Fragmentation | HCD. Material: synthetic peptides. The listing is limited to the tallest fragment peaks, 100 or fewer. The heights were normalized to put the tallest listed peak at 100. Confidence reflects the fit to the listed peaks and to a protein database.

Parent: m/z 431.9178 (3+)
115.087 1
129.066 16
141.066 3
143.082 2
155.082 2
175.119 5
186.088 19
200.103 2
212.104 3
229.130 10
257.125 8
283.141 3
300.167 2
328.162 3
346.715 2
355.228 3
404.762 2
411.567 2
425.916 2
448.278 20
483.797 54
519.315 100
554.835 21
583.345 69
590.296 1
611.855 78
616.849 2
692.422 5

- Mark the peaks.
  175.119 → y1 +R
355.228 → y6++
404.762 → y7++ +V
448.278 → y8++ +S
483.797 → y9++ +A
519.315 → y10++ +A
554.835 → y11++ +A
583.345 → y12++ +G
611.855 → y13++ +G
129.066 → b2 +AG
186.088 → b3 +G
257.125 → b4 +A
328.162 → b5 +A
692.422 → y6-NH3
346.715 → y6-NH3++
229.130 → a4
300.167 → a5
425.916 → parent-H2O+++
115.087 → internal-AA-CO
143.082 → internal-AA
200.103 → internal-GAA

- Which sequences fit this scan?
  1. AGGAAASVPRAPLR - confident

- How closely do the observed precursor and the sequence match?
  Theoretical m/z 431.9177; mass error +0.2 ppm.

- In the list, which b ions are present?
  b2, b3, b4 and b5.